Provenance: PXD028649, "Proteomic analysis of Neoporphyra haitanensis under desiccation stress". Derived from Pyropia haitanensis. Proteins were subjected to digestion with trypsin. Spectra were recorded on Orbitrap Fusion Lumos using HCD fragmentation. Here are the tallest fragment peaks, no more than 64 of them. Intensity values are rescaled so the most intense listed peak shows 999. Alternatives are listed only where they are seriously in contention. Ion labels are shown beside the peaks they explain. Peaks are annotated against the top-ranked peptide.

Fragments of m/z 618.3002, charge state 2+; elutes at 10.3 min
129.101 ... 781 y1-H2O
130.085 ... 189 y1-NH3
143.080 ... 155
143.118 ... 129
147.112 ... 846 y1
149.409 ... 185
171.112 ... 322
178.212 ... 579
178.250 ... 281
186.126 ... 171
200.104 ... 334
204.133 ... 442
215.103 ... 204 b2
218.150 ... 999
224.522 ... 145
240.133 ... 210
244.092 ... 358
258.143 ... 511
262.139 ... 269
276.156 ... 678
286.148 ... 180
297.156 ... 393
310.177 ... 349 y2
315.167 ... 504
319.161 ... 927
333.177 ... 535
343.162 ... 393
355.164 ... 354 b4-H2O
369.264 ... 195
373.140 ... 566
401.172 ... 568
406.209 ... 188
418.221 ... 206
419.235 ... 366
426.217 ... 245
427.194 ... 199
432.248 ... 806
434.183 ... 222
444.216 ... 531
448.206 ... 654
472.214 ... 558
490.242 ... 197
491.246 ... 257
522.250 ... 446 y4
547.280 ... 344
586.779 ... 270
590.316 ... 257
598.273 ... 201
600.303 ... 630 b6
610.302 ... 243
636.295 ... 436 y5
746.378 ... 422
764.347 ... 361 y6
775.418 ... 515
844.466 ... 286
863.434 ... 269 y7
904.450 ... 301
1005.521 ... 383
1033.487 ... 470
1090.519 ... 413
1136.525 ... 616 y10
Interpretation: VN[Deamidated]GTVQNPDYK
Confidence: very high, 99%
Also possible: nothing close
PTMs: deamidation on N2; Chemical formula: C53H82N14O20; Share of listed intensity explained: 23%; Cleavages seen: 8 of 10; Source protein: UDP-glucose--hexose-1-phosphate uridylyltransferase (A0A1J0I8V0); Residues: 66-76; Observed mass: 1234.586 Da; Residues the ladder does not order: G3-T4, P8-D9